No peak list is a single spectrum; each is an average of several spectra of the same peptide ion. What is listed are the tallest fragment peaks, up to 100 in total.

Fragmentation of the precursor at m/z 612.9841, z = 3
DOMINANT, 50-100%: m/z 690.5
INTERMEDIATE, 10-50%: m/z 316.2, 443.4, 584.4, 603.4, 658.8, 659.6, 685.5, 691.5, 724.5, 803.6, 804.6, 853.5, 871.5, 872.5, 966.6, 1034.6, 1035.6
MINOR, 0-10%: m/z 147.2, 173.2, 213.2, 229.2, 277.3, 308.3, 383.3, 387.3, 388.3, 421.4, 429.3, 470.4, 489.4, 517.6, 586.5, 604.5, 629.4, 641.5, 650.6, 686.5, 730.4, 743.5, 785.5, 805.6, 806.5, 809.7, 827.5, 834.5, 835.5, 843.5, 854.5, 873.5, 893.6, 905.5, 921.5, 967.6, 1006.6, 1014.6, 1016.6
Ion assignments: 147.2 is y1+ | 603.4 is y5+ | 690.5 is y6+ | 803.6 is y7+ | 966.6 is y8+ | 584.4 is b5+ | 641.5 is b6+ | 871.5 is b8+ | 1034.6 is b9+ | 470.4 is y4-H2O+ | 785.5 is y7-H2O+ | 724.5 is b7-H2O+ | 853.5 is b8-H2O+ | 1016.6 is b9-H2O+ | 443.4 is a4+ | 604.5 is y5+ 13C | 691.5 is y6+ 13C | 804.6 is y7+ 13C | 854.5 is b8-H2O+ 13C | 872.5 is b8+ 13C | 967.6 is y8+ 13C | 1035.6 is b9+ 13C
Candidates, best first: {"YGHIIGTEYLSDLVEK": 0.90}
Intensity explained: 68% | Cleavages seen: 7 of 15 | Order taken from the database: Y1-I5, T7-E8, D12-E15

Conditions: The analysed material came from Zea mays. How were the ions fragmented? By HCD. The fragment scans are low resolution (about ±0.5 m/z).